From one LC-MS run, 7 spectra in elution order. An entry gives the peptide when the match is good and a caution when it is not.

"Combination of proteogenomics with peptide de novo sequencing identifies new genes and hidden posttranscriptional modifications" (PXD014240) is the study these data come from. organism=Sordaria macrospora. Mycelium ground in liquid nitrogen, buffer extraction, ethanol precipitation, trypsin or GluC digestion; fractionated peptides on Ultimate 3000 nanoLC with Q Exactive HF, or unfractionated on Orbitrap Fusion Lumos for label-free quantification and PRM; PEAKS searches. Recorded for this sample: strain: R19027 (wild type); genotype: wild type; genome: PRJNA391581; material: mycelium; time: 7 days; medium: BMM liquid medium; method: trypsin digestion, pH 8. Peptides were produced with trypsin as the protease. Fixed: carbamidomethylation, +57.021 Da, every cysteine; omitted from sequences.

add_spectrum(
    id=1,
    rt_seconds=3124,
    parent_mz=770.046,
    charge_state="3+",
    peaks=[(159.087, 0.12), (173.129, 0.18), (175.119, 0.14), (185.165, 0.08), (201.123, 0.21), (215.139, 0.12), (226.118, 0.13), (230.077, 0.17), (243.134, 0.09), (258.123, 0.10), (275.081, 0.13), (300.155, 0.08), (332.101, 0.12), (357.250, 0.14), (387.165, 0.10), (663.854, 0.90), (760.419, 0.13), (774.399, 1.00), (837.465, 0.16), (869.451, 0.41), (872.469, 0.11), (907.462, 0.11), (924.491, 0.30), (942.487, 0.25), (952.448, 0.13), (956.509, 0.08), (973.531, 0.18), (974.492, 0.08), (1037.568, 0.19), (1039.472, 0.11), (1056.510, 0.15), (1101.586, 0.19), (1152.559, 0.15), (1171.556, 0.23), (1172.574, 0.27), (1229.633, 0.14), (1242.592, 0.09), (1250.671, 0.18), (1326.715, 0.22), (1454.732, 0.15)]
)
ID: NDFGIKYNLAN(+0.98)GGPAPESVTNK isolated at M+1
Confidence in the match: 75%
Ion assignments: 774.399: y7 | 942.487: y9 | 1171.556: y12 | 1242.592: y13 | 230.077: b2 | 952.448: b8 | 226.118: int GPA | 300.155: int LAN(+0.98)

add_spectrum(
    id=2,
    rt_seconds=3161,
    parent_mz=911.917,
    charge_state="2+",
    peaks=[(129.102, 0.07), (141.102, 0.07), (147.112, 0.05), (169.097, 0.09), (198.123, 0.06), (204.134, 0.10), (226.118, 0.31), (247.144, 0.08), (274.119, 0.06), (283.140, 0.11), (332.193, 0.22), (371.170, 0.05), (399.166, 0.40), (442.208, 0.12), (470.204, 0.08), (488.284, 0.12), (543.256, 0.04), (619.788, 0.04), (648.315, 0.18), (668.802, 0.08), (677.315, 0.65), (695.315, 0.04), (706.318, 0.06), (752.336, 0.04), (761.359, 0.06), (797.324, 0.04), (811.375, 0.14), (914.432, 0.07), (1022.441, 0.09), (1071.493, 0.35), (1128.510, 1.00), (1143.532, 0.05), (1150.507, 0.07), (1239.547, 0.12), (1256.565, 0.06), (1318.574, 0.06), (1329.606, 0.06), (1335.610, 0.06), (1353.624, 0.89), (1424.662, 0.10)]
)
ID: N(-17.03)GFPAPQGPYYCGVGAGK
Confidence in the match: 70%
Ion assignments: 147.112: y1 | 204.134: y2 | 332.193: y4 | 488.284: y6 | 648.315: y7 | 811.375: y8 | 1071.493: y10 | 1128.510: y11 | 1256.565: y12 | 1353.624: y13 | 677.315: y13++ | 1424.662: y14 | 761.359: y15++ | 399.166: b4 | 470.204: b5 | 695.315: b7 | 752.336: b8 | 129.102: y1-H2O | 1239.547: y12-NH3 | 668.802: y13-NH3++ | 274.119: a3 | 371.170: a4 | 442.208: a5 | 141.102: int PA-CO | 169.097: int PA | 198.123: int PQ-CO | 226.118: int PQ | 283.140: int PQG | 543.256: int PQGPY | 706.318: int PQGPYY

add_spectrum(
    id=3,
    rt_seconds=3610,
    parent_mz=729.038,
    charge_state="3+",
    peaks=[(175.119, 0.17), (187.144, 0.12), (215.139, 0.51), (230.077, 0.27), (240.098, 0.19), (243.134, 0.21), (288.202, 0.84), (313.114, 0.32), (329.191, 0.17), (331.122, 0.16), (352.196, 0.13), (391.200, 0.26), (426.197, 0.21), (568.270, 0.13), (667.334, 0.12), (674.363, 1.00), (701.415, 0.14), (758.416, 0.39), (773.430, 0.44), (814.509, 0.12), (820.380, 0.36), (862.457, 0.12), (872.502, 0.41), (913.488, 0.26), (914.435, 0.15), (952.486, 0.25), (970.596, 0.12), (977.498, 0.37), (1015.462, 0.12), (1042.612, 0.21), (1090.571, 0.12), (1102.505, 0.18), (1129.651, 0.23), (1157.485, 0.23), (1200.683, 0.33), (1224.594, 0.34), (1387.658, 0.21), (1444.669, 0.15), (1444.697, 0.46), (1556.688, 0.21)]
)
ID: NDTLALIGYGSQGHGQGLN(+0.98)LR
Confidence in the match: 85%
Theoretical neutral mass: 2184.0923 Da | Cleavages seen: 9 of 20 | From protein: Ketol-acid reductoisomerase, mitochondrial (SMACR_03111, A0A8S8ZUD5)
Ion assignments: 175.119: y1 | 288.202: y2 | 758.416: y7 | 952.486: y9 | 1224.594: y12 | 1387.658: y13 | 1444.697: y14 | 230.077: b2 | 331.122: b3 | 862.457: y17-H2O++ | 313.114: b3-H2O | 426.197: b4-H2O

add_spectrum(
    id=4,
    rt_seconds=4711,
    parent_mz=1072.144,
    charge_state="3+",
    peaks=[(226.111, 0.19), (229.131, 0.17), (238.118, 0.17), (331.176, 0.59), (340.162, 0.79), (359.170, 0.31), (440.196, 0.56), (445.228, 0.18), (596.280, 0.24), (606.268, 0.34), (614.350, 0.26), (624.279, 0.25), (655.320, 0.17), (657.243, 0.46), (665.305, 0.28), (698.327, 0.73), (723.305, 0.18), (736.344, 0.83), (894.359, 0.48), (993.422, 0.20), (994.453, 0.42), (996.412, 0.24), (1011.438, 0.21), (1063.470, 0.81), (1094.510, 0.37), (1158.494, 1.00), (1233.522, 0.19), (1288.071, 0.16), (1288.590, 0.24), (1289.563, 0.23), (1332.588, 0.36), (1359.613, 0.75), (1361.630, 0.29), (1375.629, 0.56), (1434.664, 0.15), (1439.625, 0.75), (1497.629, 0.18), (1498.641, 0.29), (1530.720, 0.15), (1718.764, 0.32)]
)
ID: FYGAGGAPPGGMPGAAPGGFPGGQPGADSNDGPTVE
Confidence in the match: 60%
Ion assignments: 445.228: y4 | 1158.494: y12 | 1497.629: y16 | 624.279: b7 | 1063.470: b12 | 1288.590: b15 | 1359.613: b16 | 606.268: b7-H2O | 340.162: a3 | 596.280: a7 | 359.170: int PGGF | 440.196: int PPGGM | 1498.641: y16 isotope

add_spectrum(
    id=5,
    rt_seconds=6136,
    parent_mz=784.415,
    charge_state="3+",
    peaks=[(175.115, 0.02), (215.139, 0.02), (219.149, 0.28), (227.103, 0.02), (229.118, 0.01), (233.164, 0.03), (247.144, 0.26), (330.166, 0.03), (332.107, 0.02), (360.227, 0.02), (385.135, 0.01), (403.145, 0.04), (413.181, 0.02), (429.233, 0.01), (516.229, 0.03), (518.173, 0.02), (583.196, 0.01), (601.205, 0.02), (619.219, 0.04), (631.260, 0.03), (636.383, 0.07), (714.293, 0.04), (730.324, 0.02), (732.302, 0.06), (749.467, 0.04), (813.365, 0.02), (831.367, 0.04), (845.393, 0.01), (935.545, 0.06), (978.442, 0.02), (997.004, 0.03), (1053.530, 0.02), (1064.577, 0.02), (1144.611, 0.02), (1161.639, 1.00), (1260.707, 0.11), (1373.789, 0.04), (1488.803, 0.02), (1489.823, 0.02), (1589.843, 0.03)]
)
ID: VFITDDATDLVPEWLSFVKGV
Confidence in the match: 99%
Theoretical neutral mass: 2350.2097 Da | Cleavages seen: 11 of 20 | From protein: Histidine kinase/HSP90-like ATPase domain-containing protein (SMACR_04445, A0A8S8ZWW4) | Termini: one end was not made by the enzyme
Ion assignments: 636.383: y6 | 749.467: y7 | 935.545: y8 | 1064.577: y9 | 1161.639: y10 | 1260.707: y11 | 1373.789: y12 | 1488.803: y13 | 1589.843: y14 | 247.144: b2 | 360.227: b3 | 978.442: b9 | 1144.611: y10-NH3 | 845.393: b8-H2O | 219.149: a2 | 215.139: int IT | 227.103: int PE | 229.118: int DL | 330.166: int ITD | 332.107: int TDD | 403.145: int TDDA | 413.181: int PEW | 429.233: int TDLV

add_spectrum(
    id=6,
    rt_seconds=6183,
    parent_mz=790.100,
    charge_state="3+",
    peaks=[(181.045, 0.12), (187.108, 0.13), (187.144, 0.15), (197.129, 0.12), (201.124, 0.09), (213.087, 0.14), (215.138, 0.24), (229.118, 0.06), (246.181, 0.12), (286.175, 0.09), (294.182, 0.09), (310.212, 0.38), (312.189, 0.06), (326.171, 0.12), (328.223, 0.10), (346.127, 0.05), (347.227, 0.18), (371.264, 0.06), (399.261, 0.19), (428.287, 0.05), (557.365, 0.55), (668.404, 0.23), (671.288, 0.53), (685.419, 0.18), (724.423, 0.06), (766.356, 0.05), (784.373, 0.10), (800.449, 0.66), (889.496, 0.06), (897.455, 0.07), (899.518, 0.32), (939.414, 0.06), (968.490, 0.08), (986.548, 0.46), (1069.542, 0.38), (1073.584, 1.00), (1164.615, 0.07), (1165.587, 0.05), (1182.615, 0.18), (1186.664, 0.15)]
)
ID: ITLAPDLTEDLLSSVDQPLTVK
Confidence in the match: 99%
Theoretical neutral mass: 2367.2785 Da | Cleavages seen: 14 of 21 | From protein: F-actin-capping protein subunit beta (SMACR_05175, A0A8S8ZTX3) | Termini: one end was not made by the enzyme
Ion assignments: 246.181: y2 | 347.227: y3 | 557.365: y5 | 685.419: y6 | 800.449: y7 | 899.518: y8 | 986.548: y9 | 1073.584: y10 | 1186.664: y11 | 215.138: b2 | 328.223: b3 | 399.261: b4 | 724.423: b7 | 1069.542: b10 | 1182.615: b11 | 668.404: y6-NH3 | 197.129: b2-H2O | 310.212: b3-H2O | 1164.615: b11-H2O | 187.144: a2 | 371.264: a4 | 187.108: int SV | 201.124: int LS | 213.087: int PD | 229.118: int DL | 286.175: int TLA | 294.182: int PLT-H2O | 312.189: int PLT | 326.171: int PDL | 671.288: int PDLTED

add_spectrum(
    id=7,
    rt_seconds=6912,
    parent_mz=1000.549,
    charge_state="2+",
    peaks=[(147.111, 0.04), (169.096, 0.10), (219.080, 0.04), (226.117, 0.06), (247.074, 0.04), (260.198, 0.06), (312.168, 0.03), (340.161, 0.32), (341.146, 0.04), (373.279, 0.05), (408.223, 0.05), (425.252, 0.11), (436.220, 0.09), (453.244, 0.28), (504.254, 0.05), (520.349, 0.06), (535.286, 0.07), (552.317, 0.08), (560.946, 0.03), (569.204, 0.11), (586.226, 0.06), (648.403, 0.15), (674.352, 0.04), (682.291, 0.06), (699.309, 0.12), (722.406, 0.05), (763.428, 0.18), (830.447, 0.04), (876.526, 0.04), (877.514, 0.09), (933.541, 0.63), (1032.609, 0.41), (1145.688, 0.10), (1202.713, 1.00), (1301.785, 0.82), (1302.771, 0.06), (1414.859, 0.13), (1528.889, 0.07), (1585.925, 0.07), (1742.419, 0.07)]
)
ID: DMPAGNIVGLVGIDQFLLK
Confidence in the match: 99%
Theoretical neutral mass: 1999.0812 Da | Cleavages seen: 16 of 18 | From protein: Elongation factor 2 (SMACR_00852, A0A8S9A7J5) | Termini: one end was not made by the enzyme
Ion assignments: 147.111: y1 | 260.198: y2 | 373.279: y3 | 520.349: y4 | 648.403: y5 | 763.428: y6 | 876.526: y7 | 933.541: y8 | 1032.609: y9 | 1145.688: y10 | 1202.713: y11 | 1301.785: y12 | 1414.859: y13 | 1528.889: y14 | 1585.925: y15 | 877.514: y17++ | 247.074: b2 | 586.226: b6 | 699.309: b7 | 569.204: b6-NH3 | 682.291: b7-NH3 | 219.080: a2 | 169.096: int PA | 226.117: int PAG | 340.161: int PAGN | 453.244: int PAGNI